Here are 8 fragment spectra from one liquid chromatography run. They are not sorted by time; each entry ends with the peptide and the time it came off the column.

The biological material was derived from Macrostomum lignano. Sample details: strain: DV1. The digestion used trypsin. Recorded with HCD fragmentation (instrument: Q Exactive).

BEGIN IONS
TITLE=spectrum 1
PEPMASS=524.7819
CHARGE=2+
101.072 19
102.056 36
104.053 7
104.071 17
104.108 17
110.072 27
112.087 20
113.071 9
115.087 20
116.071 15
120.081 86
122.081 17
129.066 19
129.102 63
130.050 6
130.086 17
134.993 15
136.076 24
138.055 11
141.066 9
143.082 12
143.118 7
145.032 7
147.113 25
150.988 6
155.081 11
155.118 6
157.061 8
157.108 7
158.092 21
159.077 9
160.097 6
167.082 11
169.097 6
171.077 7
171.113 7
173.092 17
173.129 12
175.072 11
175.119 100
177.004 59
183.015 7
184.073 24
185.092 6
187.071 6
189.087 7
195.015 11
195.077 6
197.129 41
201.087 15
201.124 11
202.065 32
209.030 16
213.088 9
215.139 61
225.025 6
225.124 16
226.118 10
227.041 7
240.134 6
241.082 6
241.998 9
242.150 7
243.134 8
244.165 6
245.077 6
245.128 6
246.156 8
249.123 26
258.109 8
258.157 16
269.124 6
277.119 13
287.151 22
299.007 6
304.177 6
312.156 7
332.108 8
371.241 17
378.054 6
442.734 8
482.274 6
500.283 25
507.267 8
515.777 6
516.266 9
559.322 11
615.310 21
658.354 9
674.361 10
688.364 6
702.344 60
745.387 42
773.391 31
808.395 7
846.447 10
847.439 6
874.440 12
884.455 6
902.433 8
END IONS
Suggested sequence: FRGEALAER
Confidence in the match: 0.99
Close rivals: none found
Marked peaks: y1 = 175.119 | imm(F) = 120.081 | b7 = 745.387 | imm(E) = 102.056 | b2-NH3 = 287.151 | y1-NH3 = 158.092 | imm(R-NH3) = 112.087 | b8 = 874.440 | y5 = 559.322 | b6 = 674.361 | a8 = 846.447 | parent-NH3^2 = 516.266 | y8-NH3^2 = 442.734 | int(GEA) = 258.109 | y1-H2O = 157.108 | parent-H2O^2 = 515.777 | y8-NH3 = 884.455 | b2 = 304.177 | y6 = 688.364
tR = 23.4 min

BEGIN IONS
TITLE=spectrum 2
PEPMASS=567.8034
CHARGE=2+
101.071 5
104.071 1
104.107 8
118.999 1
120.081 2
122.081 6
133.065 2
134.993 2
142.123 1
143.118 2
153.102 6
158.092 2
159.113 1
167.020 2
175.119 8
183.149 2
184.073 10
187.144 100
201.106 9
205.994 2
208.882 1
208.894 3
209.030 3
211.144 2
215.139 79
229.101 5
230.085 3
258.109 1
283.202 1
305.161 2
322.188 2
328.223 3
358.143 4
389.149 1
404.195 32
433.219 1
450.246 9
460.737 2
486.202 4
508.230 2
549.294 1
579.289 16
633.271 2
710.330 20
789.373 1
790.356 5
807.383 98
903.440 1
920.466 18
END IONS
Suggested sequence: TLLPMEQFR
Confidence in the match: 0.99
Close rivals: none found
Marked peaks: a2 = 187.144 | y6 = 807.383 | b2 = 215.139 | y6^2 = 404.195 | y5 = 710.330 | y7 = 920.466 | y4 = 579.289 | int(PM-CO) = 201.106 | y3 = 450.246 | y1 = 175.119 | int(PM) = 229.101 | y6-NH3 = 790.356 | imm(Q) = 101.071 | int(PME) = 358.143 | int(PMEQ) = 486.202 | b3 = 328.223 | imm(F) = 120.081 | y7^2 = 460.737 | y2-NH3 = 305.161 | y2 = 322.188 | y1-NH3 = 158.092 | int(LP-CO) = 183.149 | int(LP) = 211.144 | int(PMEQF) = 633.271 | int(EQ) = 258.109 | y6-H2O = 789.373 | y3-NH3 = 433.219 | int(MEQ) = 389.149 | y7-NH3 = 903.440
tR = 46.3 min

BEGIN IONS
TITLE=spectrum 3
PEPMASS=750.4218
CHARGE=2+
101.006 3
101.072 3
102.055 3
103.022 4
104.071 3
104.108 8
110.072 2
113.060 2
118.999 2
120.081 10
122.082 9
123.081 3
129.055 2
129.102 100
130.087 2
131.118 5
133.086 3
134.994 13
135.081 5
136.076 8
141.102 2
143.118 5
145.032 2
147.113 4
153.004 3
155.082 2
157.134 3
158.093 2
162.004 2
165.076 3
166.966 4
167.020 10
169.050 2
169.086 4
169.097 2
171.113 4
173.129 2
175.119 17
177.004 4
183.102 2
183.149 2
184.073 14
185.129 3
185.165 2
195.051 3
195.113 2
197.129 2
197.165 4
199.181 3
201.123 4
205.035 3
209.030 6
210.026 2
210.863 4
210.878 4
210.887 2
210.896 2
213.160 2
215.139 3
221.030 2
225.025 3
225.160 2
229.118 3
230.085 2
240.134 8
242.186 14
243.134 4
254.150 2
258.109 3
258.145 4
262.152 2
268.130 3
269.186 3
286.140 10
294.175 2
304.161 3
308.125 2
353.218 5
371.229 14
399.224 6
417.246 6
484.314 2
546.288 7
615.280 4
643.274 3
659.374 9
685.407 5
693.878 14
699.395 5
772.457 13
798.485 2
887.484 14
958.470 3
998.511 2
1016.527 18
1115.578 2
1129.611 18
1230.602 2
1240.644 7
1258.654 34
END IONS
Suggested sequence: IKELEDLLEIER
Confidence in the match: 0.99
Close rivals: none found
Marked peaks: y10 = 1258.654 | y9 = 1129.611 | y8 = 1016.527 | y1 = 175.119 | b2 = 242.186 | y11^2 = 693.878 | y7 = 887.484 | b3 = 371.229 | y6 = 772.457 | y5 = 659.374 | y4 = 546.288 | y10-H2O = 1240.644 | y3 = 417.246 | b3-H2O = 353.218 | imm(E) = 102.055 | y2 = 304.161 | b2-NH3 = 225.160 | y1-NH3 = 158.093 | b4 = 484.314 | y8-H2O = 998.511
tR = 49.6 min

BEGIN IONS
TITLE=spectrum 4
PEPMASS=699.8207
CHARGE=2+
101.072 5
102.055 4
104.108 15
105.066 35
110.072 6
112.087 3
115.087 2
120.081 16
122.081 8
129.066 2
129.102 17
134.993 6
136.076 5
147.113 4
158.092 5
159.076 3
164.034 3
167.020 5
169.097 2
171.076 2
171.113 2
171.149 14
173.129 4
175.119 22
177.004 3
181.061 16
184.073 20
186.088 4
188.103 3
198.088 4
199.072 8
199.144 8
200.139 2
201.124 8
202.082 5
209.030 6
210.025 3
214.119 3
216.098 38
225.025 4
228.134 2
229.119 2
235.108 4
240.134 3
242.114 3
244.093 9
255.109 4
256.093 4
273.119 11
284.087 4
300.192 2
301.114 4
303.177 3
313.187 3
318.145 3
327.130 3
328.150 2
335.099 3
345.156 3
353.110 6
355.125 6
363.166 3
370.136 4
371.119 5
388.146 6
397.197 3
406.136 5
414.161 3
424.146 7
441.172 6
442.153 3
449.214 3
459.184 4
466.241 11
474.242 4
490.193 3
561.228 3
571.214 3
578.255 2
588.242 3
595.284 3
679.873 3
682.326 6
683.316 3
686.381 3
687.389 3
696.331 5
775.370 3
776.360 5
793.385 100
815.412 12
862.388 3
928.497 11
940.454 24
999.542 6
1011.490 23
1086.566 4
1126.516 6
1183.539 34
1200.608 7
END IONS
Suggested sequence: SQGDAFPTEYQR
Confidence in the match: 0.99
Close rivals: none found
Marked peaks: y6 = 793.385 | b2 = 216.098 | y10 = 1183.539 | y7 = 940.454 | y8 = 1011.490 | y1 = 175.119 | imm(F) = 120.081 | y3 = 466.241 | b3 = 273.119 | int(GDA) = 244.093 | b2-NH3 = 199.072 | b5-H2O = 441.172 | y9 = 1126.516 | b4 = 388.146 | y6-NH3 = 776.360 | y1-NH3 = 158.092 | b4-NH3 = 371.119 | imm(Q) = 101.072 | imm(Y) = 136.076 | y5 = 696.331 | b4-H2O = 370.136 | b2-H2O = 198.088 | int(QG) = 186.088 | b5 = 459.184 | b3-H2O = 255.109 | int(QGD) = 301.114 | imm(E) = 102.055 | b3-NH3 = 256.093 | y3-NH3 = 449.214 | y2 = 303.177 | y6-H2O = 775.370 | y4 = 595.284 | b5-NH3 = 442.153 | imm(R-NH3) = 112.087 | a2 = 188.103 | b6-H2O = 588.242 | y6^2 = 397.197 | y4-NH3 = 578.255 | int(PTE) = 328.150
tR = 30.7 min

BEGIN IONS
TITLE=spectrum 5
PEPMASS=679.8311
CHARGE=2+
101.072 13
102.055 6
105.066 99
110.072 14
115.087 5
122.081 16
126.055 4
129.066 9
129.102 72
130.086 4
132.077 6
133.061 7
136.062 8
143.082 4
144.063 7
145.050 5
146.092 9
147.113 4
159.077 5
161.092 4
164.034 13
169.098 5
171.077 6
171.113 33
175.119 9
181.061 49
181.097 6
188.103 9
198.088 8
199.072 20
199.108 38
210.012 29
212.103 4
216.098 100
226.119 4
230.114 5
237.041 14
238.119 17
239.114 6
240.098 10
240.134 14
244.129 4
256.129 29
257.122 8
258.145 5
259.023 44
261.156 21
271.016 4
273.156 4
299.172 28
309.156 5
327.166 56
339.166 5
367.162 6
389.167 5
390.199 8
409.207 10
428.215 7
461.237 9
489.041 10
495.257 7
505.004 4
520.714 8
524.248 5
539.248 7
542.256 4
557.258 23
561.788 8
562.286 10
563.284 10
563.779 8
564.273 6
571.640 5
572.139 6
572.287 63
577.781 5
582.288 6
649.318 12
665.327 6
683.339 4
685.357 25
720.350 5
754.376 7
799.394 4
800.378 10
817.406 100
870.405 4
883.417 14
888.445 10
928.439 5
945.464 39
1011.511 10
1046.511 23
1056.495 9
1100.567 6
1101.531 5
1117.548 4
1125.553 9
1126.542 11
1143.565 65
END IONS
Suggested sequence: SQPTGAPASTAEKN
Confidence in the match: 0.99
Close rivals: none found
Marked peaks: b2 = 216.098 | y8 = 817.406 | y12 = 1143.565 | y12^2 = 572.287 | int(QPT) = 327.166 | y10 = 945.464 | int(PTG) = 256.129 | y11 = 1046.511 | int(PASTAE) = 557.258 | y2 = 261.156 | b2-NH3 = 199.072 | int(PTG-H2O) = 238.119 | int(APA) = 240.134 | imm(Q) = 101.072 | y6 = 649.318 | y12-NH3 = 1126.542 | y12-H2O^2 = 563.284 | y9 = 888.445 | y8-NH3 = 800.378 | y5 = 562.286 | y8^2 = 409.207 | y12-H2O = 1125.553 | a2 = 188.103 | y4 = 461.237 | b2-H2O = 198.088 | y12-NH3^2 = 563.779 | y3 = 390.199 | int(PASTA) = 428.215 | int(PTGAPA) = 495.257 | y1 = 133.061 | imm(E) = 102.055 | y7 = 720.350 | int(QPT-H2O) = 309.156 | b6-H2O = 524.248 | int(STAE) = 389.167 | y10-NH3 = 928.439 | int(TGA) = 230.114 | b6 = 542.256 | y8-H2O = 799.394 | int(GAP) = 226.119 | int(TGA-H2O) = 212.103 | y2-NH3 = 244.129
tR = 15.9 min

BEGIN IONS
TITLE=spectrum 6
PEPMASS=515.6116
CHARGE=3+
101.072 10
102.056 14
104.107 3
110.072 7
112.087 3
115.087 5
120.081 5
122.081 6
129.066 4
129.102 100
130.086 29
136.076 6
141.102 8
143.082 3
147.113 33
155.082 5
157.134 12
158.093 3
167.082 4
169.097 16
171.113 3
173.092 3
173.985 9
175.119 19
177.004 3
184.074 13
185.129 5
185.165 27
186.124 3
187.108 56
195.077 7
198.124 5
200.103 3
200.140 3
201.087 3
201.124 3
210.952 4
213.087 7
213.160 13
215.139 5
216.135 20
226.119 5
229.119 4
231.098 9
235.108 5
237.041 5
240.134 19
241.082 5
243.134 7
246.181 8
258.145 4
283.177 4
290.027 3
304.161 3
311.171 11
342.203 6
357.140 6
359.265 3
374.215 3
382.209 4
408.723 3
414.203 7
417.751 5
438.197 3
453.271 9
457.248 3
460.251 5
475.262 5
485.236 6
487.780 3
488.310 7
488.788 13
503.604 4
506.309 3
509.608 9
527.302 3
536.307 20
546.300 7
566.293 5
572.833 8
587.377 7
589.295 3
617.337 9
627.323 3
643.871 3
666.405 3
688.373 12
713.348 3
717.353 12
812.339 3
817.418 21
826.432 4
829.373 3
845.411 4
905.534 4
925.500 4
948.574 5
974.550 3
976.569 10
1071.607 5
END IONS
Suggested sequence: EESKPGSDKVELVK
Confidence in the match: 0.99
Close rivals: none found
Marked peaks: y1-H2O = 129.102 | y1 = 147.113 | y1-NH3 = 130.086 | y10^2 = 536.307 | a1 = 102.056 | parent-H2O^3 = 509.608 | a2 = 231.098 | y2 = 246.181 | y5 = 587.377 | y4 = 488.310 | b2-H2O = 241.082 | y10 = 1071.607 | y10-H2O^2 = 527.302 | y3 = 359.265 | y9^2 = 487.780 | b8-H2O = 812.339 | y9 = 974.550 | y12^2 = 643.871
tR = 21.9 min

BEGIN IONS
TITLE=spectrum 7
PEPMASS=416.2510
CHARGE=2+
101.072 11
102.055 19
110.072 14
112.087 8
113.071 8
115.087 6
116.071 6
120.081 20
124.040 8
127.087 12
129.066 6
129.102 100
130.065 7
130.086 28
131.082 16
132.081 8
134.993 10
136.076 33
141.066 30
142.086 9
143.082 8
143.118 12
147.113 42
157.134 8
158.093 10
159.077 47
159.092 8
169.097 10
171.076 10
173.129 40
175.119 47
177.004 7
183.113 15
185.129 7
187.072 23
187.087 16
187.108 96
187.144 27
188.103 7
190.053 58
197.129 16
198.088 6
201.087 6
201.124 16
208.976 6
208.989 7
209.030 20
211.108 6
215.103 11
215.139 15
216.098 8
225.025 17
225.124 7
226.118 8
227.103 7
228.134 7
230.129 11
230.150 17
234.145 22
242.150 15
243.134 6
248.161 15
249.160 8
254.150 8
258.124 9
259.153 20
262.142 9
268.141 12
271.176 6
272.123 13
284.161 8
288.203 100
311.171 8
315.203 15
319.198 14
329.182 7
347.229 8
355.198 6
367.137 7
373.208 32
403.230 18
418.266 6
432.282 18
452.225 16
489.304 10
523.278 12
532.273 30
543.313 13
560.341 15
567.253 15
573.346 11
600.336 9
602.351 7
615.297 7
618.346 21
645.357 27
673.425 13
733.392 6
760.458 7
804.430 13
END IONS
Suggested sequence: ASLQLATK
Confidence in the match: 0.99
Close rivals: none found
Marked peaks: y1-H2O = 129.102 | b2 = 159.077 | y1 = 147.113 | b2-H2O = 141.066 | y1-NH3 = 130.086 | y4 = 432.282 | y2-H2O = 230.150 | a2 = 131.082 | y5 = 560.341 | y2 = 248.161 | y3 = 319.198 | y5-NH3 = 543.313 | y6 = 673.425 | imm(Q) = 101.072 | b3-H2O = 254.150 | y7 = 760.458
tR = 26.2 min

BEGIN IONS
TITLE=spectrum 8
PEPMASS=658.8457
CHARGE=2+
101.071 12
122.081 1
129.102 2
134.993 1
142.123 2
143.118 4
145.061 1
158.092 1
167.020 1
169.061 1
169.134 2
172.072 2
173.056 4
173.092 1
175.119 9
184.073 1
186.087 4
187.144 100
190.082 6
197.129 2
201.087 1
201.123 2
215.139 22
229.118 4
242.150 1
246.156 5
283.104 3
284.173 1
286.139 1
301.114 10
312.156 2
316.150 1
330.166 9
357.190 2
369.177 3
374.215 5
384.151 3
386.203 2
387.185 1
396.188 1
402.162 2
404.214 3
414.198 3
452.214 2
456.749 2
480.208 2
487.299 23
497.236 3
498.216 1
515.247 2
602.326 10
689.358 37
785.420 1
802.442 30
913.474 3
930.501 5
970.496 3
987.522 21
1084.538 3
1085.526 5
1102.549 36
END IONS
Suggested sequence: TLDGQLSDLQAR
Confidence in the match: 0.99
Close rivals: none found
Marked peaks: a2 = 187.144 | y6 = 689.358 | y10 = 1102.549 | y7 = 802.442 | y4 = 487.299 | b2 = 215.139 | y9 = 987.522 | imm(Q) = 101.071 | int(DGQ) = 301.114 | y5 = 602.326 | y1 = 175.119 | b3 = 330.166 | y3 = 374.215 | y2 = 246.156 | y10-NH3 = 1085.526 | y8 = 930.501 | int(GQ) = 186.087 | int(LD) = 229.118 | int(DG) = 173.056 | b5-H2O = 497.236 | int(LDGQ) = 414.198 | y8-NH3 = 913.474 | b4-H2O = 369.177 | y9-NH3 = 970.496 | y10-H2O = 1084.538 | b2-H2O = 197.129 | b5 = 515.247 | b3-H2O = 312.156 | int(LS) = 201.123 | int(GQLS) = 386.203 | y3-NH3 = 357.190 | y8-H2O^2 = 456.749 | int(LSD) = 316.150 | int(QL) = 242.150 | y1-NH3 = 158.092 | b5-NH3 = 498.216 | int(DG-CO) = 145.061 | b4 = 387.185 | int(LDG) = 286.139 | y7-NH3 = 785.420
tR = 36.7 min